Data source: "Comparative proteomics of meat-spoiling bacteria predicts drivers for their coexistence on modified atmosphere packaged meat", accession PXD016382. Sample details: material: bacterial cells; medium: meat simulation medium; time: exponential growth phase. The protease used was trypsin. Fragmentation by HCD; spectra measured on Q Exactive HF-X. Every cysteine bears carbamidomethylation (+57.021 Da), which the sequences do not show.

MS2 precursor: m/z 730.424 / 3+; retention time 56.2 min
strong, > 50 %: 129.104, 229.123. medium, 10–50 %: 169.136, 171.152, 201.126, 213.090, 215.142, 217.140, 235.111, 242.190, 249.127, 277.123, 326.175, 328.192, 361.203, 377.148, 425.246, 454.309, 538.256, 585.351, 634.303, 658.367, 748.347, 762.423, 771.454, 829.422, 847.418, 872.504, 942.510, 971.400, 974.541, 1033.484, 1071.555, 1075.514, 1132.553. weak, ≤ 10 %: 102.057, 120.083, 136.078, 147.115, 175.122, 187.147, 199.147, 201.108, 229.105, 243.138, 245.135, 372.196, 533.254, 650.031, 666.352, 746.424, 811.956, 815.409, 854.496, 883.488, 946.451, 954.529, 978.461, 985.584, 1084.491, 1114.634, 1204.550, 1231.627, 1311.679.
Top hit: LKPDIVLVDELAHTNVIGSR [0.90]
Modifications: none
Elemental formula: C97H165N27O30
Calculated monoisotopic mass: 2188.2216 Da
Intensity explained: 12%
Source protein: histidine kinase (kdpD, A0A1D2KNF9)
Species: Brochothrix thermosphacta
Measured neutral mass: 2188.250 Da
Order not shown by the fragments: L1-K2, P3-I5, L7-V8, D9-L11, T14-S19
Annotated peaks:
- y18²⁺, 974.541
- b2, 242.190
- y14²⁺, 762.423
- y8, 883.488
- immonium E, 102.057
- y9, 954.529
- y18³⁺, 650.031
- y7, 746.424
- y12, 1311.679
- y15²⁺, 811.956
- y1, 175.122
Further peaks fit a co-eluting peptide: LKEGMVITIEPMVNTGDWR, 3+, precursor 730.38. Ions: y2 361.203, y4 533.254, y5 634.303, b6 658.367, y6 748.347, b7 771.454, y7 847.418, b8 872.504, y8 978.461, b9 985.584, y9 1075.514, b10 1114.634, y10 1204.550